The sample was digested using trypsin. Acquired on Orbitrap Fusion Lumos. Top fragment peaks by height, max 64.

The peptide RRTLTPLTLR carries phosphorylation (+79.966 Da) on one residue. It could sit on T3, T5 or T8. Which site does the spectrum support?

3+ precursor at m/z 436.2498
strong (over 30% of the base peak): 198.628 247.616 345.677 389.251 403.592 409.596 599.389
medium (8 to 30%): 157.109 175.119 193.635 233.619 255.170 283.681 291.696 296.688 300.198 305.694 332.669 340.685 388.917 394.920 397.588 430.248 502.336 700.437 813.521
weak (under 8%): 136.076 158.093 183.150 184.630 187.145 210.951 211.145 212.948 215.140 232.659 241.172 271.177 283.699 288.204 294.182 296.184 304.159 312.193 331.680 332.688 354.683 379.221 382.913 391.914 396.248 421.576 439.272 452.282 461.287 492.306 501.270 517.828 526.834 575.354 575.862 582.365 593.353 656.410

For b3++ at 247.616, y6 at 700.437 and y7 at 813.521, T3 gives a match and placement on T5 gives none. Fits T3, not T8: b3++ at 247.616, y3 at 389.251 and y5 at 599.389. Site assignment: T3 (RRT[Phospho]LTPLTLR).

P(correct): 0.99
Labelled peaks:
175.119 y1
288.204 y2
389.251 y3
502.336 y4
599.389 y5
300.198 y5++
700.437 y6
813.521 y7
157.109 b2++
247.616 b3++
304.159 b4++
354.683 b5++
158.093 y1-NH3
271.177 y2-NH3
582.365 y5-NH3
526.834 y9-H3PO4++
296.184 b2-NH3
396.248 b3-H3PO4
198.628 b3-H3PO4++
255.170 b4-H3PO4++
305.694 b5-H3PO4++
345.677 b5-H2O++
461.287 b8-H3PO4++
501.270 b8-H2O++
517.828 b9-H3PO4++
403.592 precursor-H3PO4+++
430.248 precursor-H2O+++
183.150 int PL-CO
187.145 int LT-CO
211.145 int PL
215.140 int LT
294.182 int LTP-H2O
312.193 int LTP